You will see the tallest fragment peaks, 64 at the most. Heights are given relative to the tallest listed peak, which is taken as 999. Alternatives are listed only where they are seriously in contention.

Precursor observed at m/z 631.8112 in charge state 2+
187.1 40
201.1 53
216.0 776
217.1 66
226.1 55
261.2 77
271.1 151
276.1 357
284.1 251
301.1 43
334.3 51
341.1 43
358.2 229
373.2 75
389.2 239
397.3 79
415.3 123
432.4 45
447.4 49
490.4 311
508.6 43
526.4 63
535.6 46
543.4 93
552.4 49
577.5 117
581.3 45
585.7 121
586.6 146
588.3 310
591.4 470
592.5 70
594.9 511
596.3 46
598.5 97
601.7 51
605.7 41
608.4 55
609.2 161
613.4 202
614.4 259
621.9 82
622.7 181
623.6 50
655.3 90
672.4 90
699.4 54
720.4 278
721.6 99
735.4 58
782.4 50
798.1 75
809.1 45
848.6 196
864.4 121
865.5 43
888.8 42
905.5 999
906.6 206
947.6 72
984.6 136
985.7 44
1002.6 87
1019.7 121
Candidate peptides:
  (cam)-WNGQETTLTR (prob. 0.85)
PTMs: carbamidomethylation on the N-terminus
Explained intensity: 56%
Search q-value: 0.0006
Source protein: Fatty acid-binding protein, heart (Fabp3, P11404)
Peak assignments:
a1	216.0
y2	276.1
b2-NH3	341.1
b2	358.2
y3	389.2
b3-H2O	397.3
b3	415.3
y4	490.4
b4-NH3	526.4
b4	543.4
y5	591.4
y5 isotope	592.5
precursor-H2O 2+	622.7
b5-NH3	655.3
b5	672.4
y6	720.4
y6 isotope	721.6
y7	848.6
y8	905.5
y8 isotope	906.6
y9-NH3	1002.6
y9	1019.7

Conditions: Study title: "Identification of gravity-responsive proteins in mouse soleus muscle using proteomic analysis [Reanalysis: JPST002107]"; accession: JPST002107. The sample comes from Mus musculus. Proteolysis: trypsin. Instrument and fragmentation method: LTQ Orbitrap Elite, CID. The fragment scans are low resolution (about ±0.5 m/z).